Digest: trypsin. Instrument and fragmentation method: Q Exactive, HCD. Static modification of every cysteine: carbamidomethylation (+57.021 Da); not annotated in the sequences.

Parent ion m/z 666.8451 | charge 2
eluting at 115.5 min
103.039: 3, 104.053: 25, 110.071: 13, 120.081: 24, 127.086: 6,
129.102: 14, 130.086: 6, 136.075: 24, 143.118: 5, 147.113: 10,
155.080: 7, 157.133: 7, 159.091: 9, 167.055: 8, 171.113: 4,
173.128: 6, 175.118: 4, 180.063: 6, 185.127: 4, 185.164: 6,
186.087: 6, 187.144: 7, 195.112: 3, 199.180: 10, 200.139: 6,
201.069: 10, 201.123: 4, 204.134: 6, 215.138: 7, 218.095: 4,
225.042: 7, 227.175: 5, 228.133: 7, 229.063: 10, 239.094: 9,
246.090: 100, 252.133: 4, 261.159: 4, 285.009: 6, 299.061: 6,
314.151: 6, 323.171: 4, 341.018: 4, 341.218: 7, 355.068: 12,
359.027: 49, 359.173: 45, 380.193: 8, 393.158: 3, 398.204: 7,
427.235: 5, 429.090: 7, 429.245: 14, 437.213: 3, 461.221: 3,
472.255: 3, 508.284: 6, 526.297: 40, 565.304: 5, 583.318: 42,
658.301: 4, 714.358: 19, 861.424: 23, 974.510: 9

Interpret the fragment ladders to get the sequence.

Converting the precursor at m/z 666.8451 (2+) to neutral mass gives 1331.676 Da.

From a start of water plus a proton (19.018), the y ions read from the C-terminal end:
y1 147.113: +128.095 = K
y2 204.134: +57.021 = G
y(n) 429.245: +225.111 = a gap that may be P + Q (this step gives no order)
y(n) 526.297: +97.052 = P
y(n) 583.318: +57.021 = G
y(n) 714.358: +131.040 = M
y(n) 861.424: +147.066 = F
y(n) 974.510: +113.086 = L/I
From the final y ion to the whole peptide (MH+): 358.17 = a gap of unknown composition

Starting from a proton (1.007), the b series reads from the N-terminus:
b2 246.090: +245.083 = a gap that may be M + N (this step gives no order)
b3 359.173: +113.083 = L/I
b4 472.255: +113.082 = L/I

These singly charged ions give only part of the sequence: {245.083}LLFMGP{225.111}GK. L stands for leucine or isoleucine, which have the same mass.

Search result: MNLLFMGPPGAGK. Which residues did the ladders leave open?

245.083 Da is MN, whose residues add up to 245.083.
225.111 Da is PGA, whose residues add up to 225.111.
Whole peptide: calculated 1331.673 Da, measured 1331.676.

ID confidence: firm
Fragment assignments: 104.053 (immonium M) | 120.081 (immonium F) | 127.086 (internal GP-CO) | 129.102 (y1-H2O) | 130.086 (y1-NH3) | 147.113 (y1) | 155.080 (internal GP) | 186.087 (internal GAG) | 195.112 (internal PP) | 199.180 (internal LL-CO) | 200.139 (internal NL-CO) | 204.134 (y2) | 218.095 (a2) | 227.175 (internal LL) | 228.133 (internal NL) | 229.063 (b2-NH3) | 246.090 (b2) | 252.133 (internal GPP) | 261.159 (internal LF) | 323.171 (internal PPGA) | 341.218 (internal NLL) | 359.173 (b3) | 380.193 (internal PPGAG) | 429.245 (y5) | 472.255 (b4) | 526.297 (y6) | 583.318 (y7) | 714.358 (y8) | 861.424 (y9) | 974.510 (y10)